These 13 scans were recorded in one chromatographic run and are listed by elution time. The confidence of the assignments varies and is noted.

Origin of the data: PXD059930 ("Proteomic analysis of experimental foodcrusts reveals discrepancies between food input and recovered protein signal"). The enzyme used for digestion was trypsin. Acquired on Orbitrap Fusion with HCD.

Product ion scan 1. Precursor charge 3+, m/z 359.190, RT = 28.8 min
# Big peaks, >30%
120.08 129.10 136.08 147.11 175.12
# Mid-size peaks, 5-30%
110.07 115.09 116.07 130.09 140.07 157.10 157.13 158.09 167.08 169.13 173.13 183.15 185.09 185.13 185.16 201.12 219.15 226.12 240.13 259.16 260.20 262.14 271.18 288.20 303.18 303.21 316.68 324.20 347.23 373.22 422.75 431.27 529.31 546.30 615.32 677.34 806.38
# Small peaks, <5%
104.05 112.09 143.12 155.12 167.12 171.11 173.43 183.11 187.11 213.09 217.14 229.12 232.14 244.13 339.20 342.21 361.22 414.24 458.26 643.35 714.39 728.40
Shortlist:
1. IGVEMDKAGR (99%)
Formula: C44H78N14O15S
Theoretical neutral mass: 1074.5492 Da
Cleavages seen: 8 of 9
Protein's organism: Beta vulgaris
Fragment ions: 175.12 (y1+), 431.27 (y4+), 158.09 (y1-NH3+), 546.30 (y5+), 677.34 (y6+), 303.18 (y3+), 806.38 (y7+), 104.05 (imm. M), 232.14 (y2+), 112.09 (imm. R-NH3), 143.12 (a2+), 171.11 (b2+), 414.24 (y4-NH3+)

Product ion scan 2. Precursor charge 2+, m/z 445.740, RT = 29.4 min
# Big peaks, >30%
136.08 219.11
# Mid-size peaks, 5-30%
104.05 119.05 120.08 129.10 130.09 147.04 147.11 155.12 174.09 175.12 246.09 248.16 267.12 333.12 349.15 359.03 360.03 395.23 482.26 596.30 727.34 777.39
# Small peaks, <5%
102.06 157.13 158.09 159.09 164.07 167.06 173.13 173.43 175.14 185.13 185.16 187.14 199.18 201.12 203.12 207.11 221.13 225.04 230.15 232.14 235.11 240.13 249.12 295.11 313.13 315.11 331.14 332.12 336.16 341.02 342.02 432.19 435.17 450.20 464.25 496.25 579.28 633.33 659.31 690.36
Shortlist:
1. ISPPSYAR (55%)
Fragment ions: 136.08 (imm. Y), 395.23 (b4+), 482.26 (b5+), 777.39 (y7+), 175.12 (y1+), 690.36 (y6+), 173.13 (a2+), 496.25 (y4+), 201.12 (b2+), 464.25 (b5-H2O+), 158.09 (y1-NH3+)

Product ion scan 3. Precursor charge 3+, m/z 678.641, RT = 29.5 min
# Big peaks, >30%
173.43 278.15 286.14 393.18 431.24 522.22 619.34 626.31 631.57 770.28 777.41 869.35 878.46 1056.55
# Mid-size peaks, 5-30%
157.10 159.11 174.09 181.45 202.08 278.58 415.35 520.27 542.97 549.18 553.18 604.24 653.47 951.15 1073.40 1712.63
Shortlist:
1. GGEHEMEVDTATSAVQTSGK (90%)
Formula: C81H132N24O35S
Theoretical neutral mass: 2032.9008 Da
Cleavages seen: 6 of 19
Protein's organism: Beta vulgaris
Fragment ions: 777.41 (y8+), 878.46 (y9+), 770.28 (b7+), 619.34 (y6+), 869.35 (b8+), 520.27 (y5+)

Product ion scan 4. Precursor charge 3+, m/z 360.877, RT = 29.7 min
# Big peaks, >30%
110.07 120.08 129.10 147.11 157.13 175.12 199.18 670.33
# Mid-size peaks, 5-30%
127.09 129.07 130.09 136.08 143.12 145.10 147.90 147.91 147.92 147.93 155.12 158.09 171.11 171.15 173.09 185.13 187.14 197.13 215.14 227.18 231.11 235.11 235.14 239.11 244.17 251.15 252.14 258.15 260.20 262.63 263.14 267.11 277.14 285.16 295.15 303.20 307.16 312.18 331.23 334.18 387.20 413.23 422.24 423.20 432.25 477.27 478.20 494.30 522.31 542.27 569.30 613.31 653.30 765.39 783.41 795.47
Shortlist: unidentified

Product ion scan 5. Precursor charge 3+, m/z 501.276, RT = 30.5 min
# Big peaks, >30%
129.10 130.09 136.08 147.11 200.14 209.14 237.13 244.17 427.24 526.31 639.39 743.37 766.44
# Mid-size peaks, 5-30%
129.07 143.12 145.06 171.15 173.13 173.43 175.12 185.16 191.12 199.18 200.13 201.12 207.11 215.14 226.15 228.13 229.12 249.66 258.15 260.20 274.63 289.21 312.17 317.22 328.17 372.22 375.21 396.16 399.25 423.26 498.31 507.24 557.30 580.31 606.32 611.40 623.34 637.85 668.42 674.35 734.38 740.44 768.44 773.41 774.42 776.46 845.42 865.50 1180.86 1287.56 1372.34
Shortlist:
1. GRNVVIEQSFGAPK (99%)
Formula: C66H108N20O20
Theoretical neutral mass: 1500.8049 Da
Cleavages seen: 9 of 13
Protein's organism: Beta vulgaris
Fragment ions: 526.31 (b5+), 244.17 (y2+), 129.10 (y1-H2O+), 147.11 (y1+), 427.24 (b4+), 639.39 (b6+), 130.09 (y1-NH3+), 498.31 (a5+), 606.32 (y6+), 328.17 (b3+), 611.40 (a6+), 399.25 (a4+), 768.44 (b7+), 740.44 (a7+), 372.22 (y4+), 734.38 (y7+), 845.42 (y8-H2O+), 226.15 (y2-H2O+)

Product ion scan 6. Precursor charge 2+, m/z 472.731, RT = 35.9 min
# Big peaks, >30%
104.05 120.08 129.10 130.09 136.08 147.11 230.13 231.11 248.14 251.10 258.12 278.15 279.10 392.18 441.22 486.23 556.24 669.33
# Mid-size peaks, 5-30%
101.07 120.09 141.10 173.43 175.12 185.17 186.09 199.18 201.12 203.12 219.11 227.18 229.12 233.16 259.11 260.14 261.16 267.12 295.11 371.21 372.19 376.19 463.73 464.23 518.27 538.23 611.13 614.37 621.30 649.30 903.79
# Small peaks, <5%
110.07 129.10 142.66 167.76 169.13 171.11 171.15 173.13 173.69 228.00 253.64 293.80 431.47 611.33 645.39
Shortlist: no peptide assigned

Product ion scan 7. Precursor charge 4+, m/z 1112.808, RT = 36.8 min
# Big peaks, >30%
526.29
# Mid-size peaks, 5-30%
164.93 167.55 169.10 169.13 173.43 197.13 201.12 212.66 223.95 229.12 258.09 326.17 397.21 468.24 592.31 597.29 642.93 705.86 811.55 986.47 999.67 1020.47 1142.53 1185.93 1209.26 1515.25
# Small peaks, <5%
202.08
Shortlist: unassigned

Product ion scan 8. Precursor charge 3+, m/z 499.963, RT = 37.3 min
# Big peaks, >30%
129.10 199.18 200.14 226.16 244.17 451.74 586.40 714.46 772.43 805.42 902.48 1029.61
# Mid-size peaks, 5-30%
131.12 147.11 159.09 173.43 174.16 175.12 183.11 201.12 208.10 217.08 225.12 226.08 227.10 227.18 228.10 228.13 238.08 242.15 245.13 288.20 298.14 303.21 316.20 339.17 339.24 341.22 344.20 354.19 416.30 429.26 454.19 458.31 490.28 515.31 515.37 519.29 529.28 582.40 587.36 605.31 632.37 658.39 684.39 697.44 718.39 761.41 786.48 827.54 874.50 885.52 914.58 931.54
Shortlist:
1. IQNLDSLQAVLRK (99%)
Formula: C65H116N20O20
Theoretical neutral mass: 1496.8675 Da
Cleavages seen: 10 of 12
Protein's organism: Beta vulgaris
Fragment ions: 129.10 (y1-H2O+), 714.46 (y6+), 586.40 (y5+), 1029.61 (y9+), 200.14 (y3-NH3++), 515.37 (y4+), 914.58 (y8+), 242.15 (b2+), 147.11 (y1+), 416.30 (y3+), 697.44 (y6-NH3+), 684.39 (y12-NH3++), 515.31 (y9++), 827.54 (y7+), 339.17 (b3-NH3+), 225.12 (b2-NH3+), 303.21 (y2+)

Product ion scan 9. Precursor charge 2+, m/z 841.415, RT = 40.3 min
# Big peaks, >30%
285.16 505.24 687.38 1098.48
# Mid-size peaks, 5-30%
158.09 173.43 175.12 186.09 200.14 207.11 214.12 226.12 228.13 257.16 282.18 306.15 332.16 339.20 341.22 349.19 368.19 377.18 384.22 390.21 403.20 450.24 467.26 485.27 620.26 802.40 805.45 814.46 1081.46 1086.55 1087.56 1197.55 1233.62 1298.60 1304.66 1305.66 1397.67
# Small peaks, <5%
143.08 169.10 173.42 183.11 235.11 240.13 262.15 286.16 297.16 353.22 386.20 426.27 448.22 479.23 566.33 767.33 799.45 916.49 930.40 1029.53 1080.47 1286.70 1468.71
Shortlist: unidentified

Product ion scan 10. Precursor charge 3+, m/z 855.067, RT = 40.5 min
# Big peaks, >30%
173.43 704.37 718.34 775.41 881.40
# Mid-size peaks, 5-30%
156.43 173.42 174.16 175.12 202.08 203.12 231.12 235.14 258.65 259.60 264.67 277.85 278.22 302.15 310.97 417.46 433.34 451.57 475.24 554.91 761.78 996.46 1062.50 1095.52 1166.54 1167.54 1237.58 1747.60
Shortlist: no reliable match

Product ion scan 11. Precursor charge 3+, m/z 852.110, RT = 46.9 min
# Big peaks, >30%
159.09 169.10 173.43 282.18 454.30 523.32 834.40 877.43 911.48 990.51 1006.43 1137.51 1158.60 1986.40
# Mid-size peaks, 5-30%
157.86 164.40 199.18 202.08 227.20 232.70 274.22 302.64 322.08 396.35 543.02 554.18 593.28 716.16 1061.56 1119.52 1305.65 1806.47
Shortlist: none found

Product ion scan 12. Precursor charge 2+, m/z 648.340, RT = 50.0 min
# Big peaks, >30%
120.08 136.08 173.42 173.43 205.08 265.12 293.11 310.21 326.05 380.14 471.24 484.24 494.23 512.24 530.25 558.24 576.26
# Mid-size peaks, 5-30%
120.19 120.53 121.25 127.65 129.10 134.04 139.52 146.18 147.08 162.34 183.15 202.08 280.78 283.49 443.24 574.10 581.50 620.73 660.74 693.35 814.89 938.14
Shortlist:
1. YESLISLLTAAD (75%)
Fragment ions: 136.08 (imm. Y), 205.08 (y2+), 265.12 (a2+), 293.11 (b2+), 380.14 (b3+), 693.35 (b6+), 134.04 (y1+)

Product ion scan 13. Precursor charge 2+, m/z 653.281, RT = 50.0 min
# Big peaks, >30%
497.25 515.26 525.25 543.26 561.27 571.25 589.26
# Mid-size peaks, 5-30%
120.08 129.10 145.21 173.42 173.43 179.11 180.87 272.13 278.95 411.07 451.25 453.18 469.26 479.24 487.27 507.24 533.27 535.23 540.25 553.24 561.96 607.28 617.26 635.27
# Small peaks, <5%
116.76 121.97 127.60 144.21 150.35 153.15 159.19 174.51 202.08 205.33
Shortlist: no confident match